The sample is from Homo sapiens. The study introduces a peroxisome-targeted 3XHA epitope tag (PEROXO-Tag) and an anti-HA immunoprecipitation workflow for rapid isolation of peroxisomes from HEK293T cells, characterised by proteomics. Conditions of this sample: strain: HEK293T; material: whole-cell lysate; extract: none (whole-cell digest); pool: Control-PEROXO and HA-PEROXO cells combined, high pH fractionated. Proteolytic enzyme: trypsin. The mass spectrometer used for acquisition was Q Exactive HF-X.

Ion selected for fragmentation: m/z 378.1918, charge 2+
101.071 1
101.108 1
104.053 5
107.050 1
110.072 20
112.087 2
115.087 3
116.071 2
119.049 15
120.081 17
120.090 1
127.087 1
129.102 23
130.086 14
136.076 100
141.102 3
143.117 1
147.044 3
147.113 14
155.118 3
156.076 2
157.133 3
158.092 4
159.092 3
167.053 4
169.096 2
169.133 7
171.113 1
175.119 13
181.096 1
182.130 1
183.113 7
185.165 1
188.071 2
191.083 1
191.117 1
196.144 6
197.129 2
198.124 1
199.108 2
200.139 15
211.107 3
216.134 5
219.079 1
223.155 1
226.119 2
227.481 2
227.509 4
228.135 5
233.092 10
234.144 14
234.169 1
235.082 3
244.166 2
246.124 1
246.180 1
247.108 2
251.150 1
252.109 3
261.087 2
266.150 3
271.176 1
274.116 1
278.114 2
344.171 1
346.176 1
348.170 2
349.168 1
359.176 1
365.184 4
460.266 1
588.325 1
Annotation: y1 +K = 147.113; y2 +S = 234.144; b2 +AV = 171.113; b3 +G = 228.135; b4 +M = 359.176; y1-H2O = 129.102; y1-NH3 = 130.086; y2-H2O = 216.134; a2 = 143.117; a3 = 200.139; Imm-K = 101.108; Imm-M = 104.053; Imm-Y = 136.076
Candidates, best first:
1) AVGMYSK - 90%
PTMs: none; Chemical formula: C33H54N8O10S; Theoretical neutral mass: 754.3684 Da; Mass error: +0.9 ppm; Matched intensity: 51%; Cleavages seen: 5 of 6; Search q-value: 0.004; Protein match: Dynein axonemal heavy chain 11 (DNAH11, Q96DT5); Organism: Homo sapiens; Order taken from the database: A1-V2